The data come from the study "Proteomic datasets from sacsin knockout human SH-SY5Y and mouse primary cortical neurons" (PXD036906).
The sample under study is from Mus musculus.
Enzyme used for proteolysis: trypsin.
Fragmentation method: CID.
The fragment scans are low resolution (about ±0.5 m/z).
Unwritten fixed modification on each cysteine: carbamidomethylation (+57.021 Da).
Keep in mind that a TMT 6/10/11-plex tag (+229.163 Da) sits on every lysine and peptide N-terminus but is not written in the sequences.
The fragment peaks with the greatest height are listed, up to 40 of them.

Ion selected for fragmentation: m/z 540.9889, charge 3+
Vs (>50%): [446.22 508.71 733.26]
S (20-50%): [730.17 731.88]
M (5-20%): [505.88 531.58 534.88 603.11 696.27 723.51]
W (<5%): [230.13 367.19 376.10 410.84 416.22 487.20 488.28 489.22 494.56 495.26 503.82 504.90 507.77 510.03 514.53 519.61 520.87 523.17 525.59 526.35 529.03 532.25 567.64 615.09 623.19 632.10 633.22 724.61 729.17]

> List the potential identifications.
GEAQDASKK [secure, 99%]

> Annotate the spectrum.
y1 (376.10); b2 (416.22); y4++ (446.22); b3 (487.20); y5++ (503.82); precursor-H2O+++ (534.88); b5 (730.17); y2 (733.26)

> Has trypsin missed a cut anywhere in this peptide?
The sequence shows 1: after K8.

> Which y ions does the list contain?
y1, y2, y4 and y5.

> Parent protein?
Splicing factor 45 (Rbm17, Q8JZX4), residues 286 to 294.